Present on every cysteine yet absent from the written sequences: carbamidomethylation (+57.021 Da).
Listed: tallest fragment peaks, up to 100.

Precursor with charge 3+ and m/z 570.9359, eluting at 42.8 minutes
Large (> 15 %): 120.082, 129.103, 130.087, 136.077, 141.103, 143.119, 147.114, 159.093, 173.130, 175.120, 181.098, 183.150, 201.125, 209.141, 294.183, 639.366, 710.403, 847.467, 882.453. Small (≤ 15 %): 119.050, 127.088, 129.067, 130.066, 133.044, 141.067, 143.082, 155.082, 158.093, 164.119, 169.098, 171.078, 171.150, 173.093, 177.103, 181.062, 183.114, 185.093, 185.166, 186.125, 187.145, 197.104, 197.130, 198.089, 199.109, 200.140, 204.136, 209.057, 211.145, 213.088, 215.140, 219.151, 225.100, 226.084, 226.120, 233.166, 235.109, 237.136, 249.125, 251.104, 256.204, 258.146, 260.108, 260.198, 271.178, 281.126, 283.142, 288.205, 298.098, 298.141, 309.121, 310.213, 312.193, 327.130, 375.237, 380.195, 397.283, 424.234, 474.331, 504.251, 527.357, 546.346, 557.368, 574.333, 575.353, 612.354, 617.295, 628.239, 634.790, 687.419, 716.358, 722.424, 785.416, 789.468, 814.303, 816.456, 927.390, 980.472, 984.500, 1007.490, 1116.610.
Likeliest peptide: QNTVCTCHAGFFLR - firm, 99%
Precursor error: +5.4 ppm
Bond coverage: 7 of 13
Protein's organism: Homo sapiens
Precursor neutral mass: 1709.786 Da
Order taken from the database: Q1-V4, C5-T6, G10-F12
Assignments: 175.120 [y1] | 288.205 [y2] | 639.366 [y5] | 710.403 [y6] | 847.467 [y7] | 424.234 [y7++] | 1007.490 [y8] | 504.251 [y8++] | 634.790 [y10++] | 158.093 [y1-NH3] | 271.178 [y2-NH3] | 225.100 [b2-H2O] | 226.084 [b2-NH3] | 327.130 [b3-NH3] | 120.082 [imm F] | 133.044 [imm C(cam)]

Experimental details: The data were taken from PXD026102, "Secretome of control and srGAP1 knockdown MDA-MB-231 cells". The analysed material came from Homo sapiens. Sample conditions: strain: MDA-MB-231; material: conditioned medium (secretome); health: breast cancer; time: 48 h conditioning. The digest was prepared with trypsin. The experiment used Q Exactive HF as its mass spectrometer.